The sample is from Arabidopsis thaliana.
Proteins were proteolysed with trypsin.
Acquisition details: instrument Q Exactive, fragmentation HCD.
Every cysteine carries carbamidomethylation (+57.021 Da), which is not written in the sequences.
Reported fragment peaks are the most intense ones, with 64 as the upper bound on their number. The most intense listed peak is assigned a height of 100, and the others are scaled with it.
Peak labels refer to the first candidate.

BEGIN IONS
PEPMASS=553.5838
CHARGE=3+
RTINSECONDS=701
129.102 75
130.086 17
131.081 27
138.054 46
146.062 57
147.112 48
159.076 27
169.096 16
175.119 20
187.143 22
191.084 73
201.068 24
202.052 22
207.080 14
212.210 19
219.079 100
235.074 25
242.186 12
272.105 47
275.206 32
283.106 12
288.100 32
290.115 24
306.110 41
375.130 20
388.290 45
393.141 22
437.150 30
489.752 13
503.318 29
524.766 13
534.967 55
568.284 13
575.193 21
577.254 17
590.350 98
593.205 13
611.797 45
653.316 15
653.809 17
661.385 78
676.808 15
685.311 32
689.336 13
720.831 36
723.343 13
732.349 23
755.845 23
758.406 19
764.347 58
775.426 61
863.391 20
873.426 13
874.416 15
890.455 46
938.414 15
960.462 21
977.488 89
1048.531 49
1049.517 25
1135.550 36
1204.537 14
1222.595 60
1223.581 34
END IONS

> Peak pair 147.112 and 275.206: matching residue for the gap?
The gap is 128.094, which matches lysine (K), residue mass 128.095.

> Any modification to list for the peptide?
Yes, as follows: oxidation on M4.

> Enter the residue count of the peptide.
16 residues long.

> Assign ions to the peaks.
147.112: y1, 275.206: y2, 388.290: y3, 503.318: y4, 590.350: y5, 661.385: y6, 775.426: y7, 890.455: y8, 977.488: y9, 1048.531: y10, 524.766: y10^2, 1135.550: y11, 568.284: y11^2, 1222.595: y12, 611.797: y12^2, 685.311: y13^2, 720.831: y14^2, 764.347: y15^2, 219.079: b2, 290.115: b3, 437.150: b4, 129.102: y1-H2O, 130.086: y1-NH3, 758.406: y7-NH3, 873.426: y8-NH3, 960.462: y9-NH3, 653.316: y13-CH4SO^2, 676.808: y13-NH3^2, 732.349: y15-CH4SO^2, 755.845: y15-NH3^2, 201.068: b2-H2O, 272.105: b3-H2O, 593.205: b6-H2O, 191.084: a2, 131.081: int. SA-CO, 159.076: int. SA, 207.080: int. M[+15.9949]S-CO, 235.074: int. M[+15.9949]S, 242.186: int. LK, 288.100: int. SAM[+15.9949]-H2O, 306.110: int. SAM[+15.9949], 393.141: int. SAM[+15.9949]S

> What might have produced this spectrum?
MSAM[+15.9949]SSASDNASDLKK (0.99)

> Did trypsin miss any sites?
1 (after K15).

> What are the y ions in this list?
y1, y2, y3, y4, y5, y6, y7, y8, y9, y10, y11, y12, y13, y14 and y15.